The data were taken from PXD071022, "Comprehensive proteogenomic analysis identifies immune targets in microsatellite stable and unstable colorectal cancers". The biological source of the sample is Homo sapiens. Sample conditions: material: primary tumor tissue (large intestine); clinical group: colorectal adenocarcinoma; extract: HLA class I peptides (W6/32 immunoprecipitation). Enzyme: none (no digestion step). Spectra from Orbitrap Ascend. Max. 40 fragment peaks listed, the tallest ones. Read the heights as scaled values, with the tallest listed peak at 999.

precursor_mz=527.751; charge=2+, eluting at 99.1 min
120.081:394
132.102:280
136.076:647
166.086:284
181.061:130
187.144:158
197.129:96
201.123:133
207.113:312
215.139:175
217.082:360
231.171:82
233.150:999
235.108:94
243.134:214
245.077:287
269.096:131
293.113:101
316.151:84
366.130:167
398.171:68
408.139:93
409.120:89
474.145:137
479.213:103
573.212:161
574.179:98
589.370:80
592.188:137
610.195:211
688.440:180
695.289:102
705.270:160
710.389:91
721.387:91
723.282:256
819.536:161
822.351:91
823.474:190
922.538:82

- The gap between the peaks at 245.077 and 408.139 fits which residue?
  Spacing 163.062 -> tyrosine (Y), residue mass 163.063.

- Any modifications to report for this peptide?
  No, there is none to report.

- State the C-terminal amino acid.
  Leucine or isoleucine [L/I].

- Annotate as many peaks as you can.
  132.102: y1 | 136.076: immonium Y | 201.123: internal-VT | 215.139: y2-H2O | 217.082: a2 | 233.150: y2 | 245.077: b2 | 293.113: internal-EY | 316.151: internal-SDL | 366.130: internal-YSD | 408.139: b3 | 479.213: internal-YSDL | 592.188: b5-H2O | 610.195: b5 | 695.289: a6 | 705.270: b6-H2O | 723.282: b6 | 822.351: b7

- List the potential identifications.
  DEYSDLVTL
Assignment confidence: near certain, 99%

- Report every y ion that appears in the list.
  y1 and y2.

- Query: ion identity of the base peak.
  The signal at m/z 233.150 is annotated y2: the last 2 residues (TL), charge 1+.

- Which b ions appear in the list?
  b2, b3, b5, b6 and b7.

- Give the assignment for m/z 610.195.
  m/z 610.195 is due to b5, that is, the first 5 residues (DEYSD), charge 1+.